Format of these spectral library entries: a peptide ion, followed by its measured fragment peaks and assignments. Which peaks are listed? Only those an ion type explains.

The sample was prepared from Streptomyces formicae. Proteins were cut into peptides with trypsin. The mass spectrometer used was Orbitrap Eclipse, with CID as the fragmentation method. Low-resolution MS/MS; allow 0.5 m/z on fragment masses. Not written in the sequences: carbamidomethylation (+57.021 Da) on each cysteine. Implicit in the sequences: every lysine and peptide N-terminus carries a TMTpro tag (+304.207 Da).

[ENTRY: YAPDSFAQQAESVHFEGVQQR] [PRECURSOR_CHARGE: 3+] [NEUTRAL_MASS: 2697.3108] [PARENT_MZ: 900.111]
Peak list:
539.26 = 32 <b2>; 587.22 = 46 <y5>; 658.44 = 21 <y11^2+>; 716.37 = 33 <y6>; 751.38 = 32 <b4>; 838.41 = 40 <b5>;
848.43 = 22 <y15-18^2+>; 863.39 = 83 <y7>; 864.35 = 28 <y7 isotope>; 974.50 = 31 <y17^2+>; 1000.50 = 43 <y8>; 1056.65 = 100 <b16^2+>;
1099.53 = 21 <y9>; 1116.47 = 24 <y20^2+>; 1134.99 = 52 <b18^2+>; 1186.53 = 25 <y10>; 1386.65 = 24 <y12>; 1387.66 = 21 <y12 isotope>
Reliability: very strong, 99%